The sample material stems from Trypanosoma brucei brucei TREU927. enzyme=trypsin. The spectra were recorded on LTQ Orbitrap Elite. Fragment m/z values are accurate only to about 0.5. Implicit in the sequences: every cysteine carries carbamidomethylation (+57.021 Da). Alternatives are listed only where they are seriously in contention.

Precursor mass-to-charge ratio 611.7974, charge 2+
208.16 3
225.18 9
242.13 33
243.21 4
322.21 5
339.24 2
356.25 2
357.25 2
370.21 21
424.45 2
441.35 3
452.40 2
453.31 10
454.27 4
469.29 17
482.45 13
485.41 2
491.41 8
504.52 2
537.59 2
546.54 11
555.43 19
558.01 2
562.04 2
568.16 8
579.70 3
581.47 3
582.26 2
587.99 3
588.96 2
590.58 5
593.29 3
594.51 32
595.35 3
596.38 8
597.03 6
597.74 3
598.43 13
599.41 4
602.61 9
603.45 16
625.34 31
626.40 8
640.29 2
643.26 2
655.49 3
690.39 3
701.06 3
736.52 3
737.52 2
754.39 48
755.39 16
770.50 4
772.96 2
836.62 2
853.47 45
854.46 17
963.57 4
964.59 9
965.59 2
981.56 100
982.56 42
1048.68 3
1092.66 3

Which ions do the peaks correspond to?
mz,ion
225.18,b2-17
242.13,b2
322.21,y2
370.21,b3
441.35,a4
452.40,b4-17
453.31,y3
454.27,y3 M+1
469.29,b4
482.45,y8-18(2+)
491.41,y8(2+)
546.54,y9-18(2+)
555.43,y9(2+)
568.16,y4
581.47,b5-17
598.43,b5
599.41,b5 M+1
602.61,p-18(2+)
625.34,y5
626.40,y5 M+1
655.49,b6
736.52,y6-18
737.52,y6-18 M+1
754.39,y6
755.39,y6 M+1
770.50,b7
853.47,y7
854.46,y7 M+1
963.57,y8-18
981.56,y8
982.56,y8 M+1
1048.68,b9

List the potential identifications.
1. IQQVEGDMFR - 99%

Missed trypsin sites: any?
Count: 0.

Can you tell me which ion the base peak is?
The ion at m/z 981.56 is y8, corresponding to the last 8 residues (QVEGDMFR), charge 1+.